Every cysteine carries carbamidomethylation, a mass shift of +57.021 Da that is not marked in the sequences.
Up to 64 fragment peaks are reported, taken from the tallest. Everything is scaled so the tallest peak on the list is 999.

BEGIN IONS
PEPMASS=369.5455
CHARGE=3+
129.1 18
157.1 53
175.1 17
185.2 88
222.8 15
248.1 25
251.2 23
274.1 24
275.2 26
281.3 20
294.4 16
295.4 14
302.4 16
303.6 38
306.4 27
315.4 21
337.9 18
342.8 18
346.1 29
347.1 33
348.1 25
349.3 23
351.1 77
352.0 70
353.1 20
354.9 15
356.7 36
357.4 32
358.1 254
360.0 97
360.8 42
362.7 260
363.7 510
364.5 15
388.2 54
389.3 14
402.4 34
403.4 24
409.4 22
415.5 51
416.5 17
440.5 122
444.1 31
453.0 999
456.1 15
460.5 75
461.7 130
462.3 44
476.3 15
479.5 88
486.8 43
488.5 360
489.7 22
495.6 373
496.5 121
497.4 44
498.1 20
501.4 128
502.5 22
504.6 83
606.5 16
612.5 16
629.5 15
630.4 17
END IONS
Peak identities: none made
Likeliest peptide: none found
Neutral mass: 1105.615 Da

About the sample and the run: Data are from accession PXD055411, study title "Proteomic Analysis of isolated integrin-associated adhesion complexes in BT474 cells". Organism of origin: Homo sapiens. Conditions of this sample: strain: BT474; material: isolated integrin-associated adhesion complexes. Data acquired on LTQ FT. MS2 resolution: low (0.5 m/z tolerance).